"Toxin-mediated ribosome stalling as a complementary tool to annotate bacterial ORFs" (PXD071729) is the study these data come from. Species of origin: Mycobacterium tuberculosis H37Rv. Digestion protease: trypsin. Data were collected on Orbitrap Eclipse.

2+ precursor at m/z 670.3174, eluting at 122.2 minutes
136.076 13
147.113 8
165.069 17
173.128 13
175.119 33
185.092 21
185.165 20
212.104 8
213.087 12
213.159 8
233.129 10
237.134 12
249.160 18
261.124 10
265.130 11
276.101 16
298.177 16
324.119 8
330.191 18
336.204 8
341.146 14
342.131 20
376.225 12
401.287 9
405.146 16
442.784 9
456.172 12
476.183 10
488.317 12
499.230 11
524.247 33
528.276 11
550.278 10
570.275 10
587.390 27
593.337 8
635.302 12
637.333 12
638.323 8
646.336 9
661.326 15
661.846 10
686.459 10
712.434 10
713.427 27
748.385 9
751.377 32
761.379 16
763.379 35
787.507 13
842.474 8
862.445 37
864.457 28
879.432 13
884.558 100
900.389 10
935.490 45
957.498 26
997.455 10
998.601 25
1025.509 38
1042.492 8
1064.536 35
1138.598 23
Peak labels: 175.12 y1, 524.25 y4, 637.33 y5, 751.38 y6, 864.46 y7, 935.49 y8, 1064.54 y9, 276.10 b2, 405.15 b3, 476.18 b4, 212.10 b2-CH4SO, 341.15 b3-CH4SO, 638.32 parent-CH4SO++
Ranked matches:
- M[Oxidation]QEALNISFDR - 99%
Chemical formula: C56H90N16O20S
Precursor mass error: -2.7 ppm
Share of listed intensity explained: 26%
Source protein: Methionine--tRNA ligase (metG, P9WFU5)
Protein positions: 80-90
Species: Mycobacterium tuberculosis
Precursor neutral mass: 1338.620 Da
Probable second peptide in the scan: DPENPTVVLTVR/2 at m/z 670.36, with 213.09 b2, 342.13 b3, 456.17 b4, 488.32 y4, 587.39 y5, 686.46 y6, 787.51 y7, 884.56 y8, 998.60 y9